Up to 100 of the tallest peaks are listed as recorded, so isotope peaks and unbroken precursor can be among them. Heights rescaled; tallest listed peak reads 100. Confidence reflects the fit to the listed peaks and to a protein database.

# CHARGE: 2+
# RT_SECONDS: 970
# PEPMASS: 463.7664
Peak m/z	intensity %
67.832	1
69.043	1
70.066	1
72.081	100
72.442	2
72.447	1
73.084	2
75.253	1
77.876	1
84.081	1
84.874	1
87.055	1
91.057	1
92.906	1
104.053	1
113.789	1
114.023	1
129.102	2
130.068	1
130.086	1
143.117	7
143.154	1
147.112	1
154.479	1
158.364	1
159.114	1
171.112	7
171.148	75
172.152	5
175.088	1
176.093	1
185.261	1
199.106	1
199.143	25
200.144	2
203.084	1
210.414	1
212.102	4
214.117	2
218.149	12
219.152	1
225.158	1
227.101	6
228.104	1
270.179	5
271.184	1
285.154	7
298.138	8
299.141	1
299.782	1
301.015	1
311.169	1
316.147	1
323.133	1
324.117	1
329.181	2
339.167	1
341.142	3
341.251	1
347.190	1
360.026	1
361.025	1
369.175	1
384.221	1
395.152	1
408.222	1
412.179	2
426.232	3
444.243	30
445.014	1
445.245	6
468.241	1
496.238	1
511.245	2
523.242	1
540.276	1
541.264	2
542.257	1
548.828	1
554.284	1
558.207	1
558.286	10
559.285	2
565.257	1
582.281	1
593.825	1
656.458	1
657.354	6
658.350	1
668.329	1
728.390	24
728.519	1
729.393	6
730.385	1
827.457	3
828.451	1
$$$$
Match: VVAVNPEAK, 99%
Bond coverage: 8 of 8
Protein's organism: Nitrospira moscoviensis
Neutral mass: 925.518 Da
Fragment assignments:
mz,ion
70.066,P immonium
72.081,V immonium
73.084,V immonium isotope
84.081,K-NH3 immonium
87.055,N immonium
129.102,y1-H2O
130.086,y1-NH3
143.117,internal-VA-CO
147.112,y1
171.112,internal-VA
171.148,a2
172.152,a2 isotope
199.106,internal-PE-CO
199.143,b2
200.144,b2 isotope
212.102,internal-NP
214.117,internal-VN
218.149,y2
219.152,y2 isotope
227.101,internal-PE
228.104,internal-PE isotope
270.179,b3
271.184,b3 isotope
285.154,internal-AVN
298.138,internal-PEA
299.141,internal-PEA isotope
311.169,internal-VNP
323.133,internal-NPE-H2O
329.181,y6(2+)
341.142,internal-NPE
347.190,y3
384.221,internal-VAVN
412.179,internal-NPEA
426.232,y4-H2O
444.243,y4
445.245,y4 isotope
540.276,y5-H2O
541.264,y5-NH3
558.286,y5
559.285,y5 isotope
657.354,y6
728.390,y7
729.393,y7 isotope
827.457,y8

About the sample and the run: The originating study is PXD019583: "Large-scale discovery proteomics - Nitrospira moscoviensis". The sample derives from Nitrospira moscoviensis. Sample details: run type: fraction series; strain: M-1; genome: NZ_CP011801.1; material: cells; medium: NOB mineral salts medium with nitrite; setting: membrane bioreactor, steady state; extract: soluble protein fraction, high pH reversed-phase fractionated; fraction: high pH fraction 2. Protease: trypsin. Instrument: Q Exactive.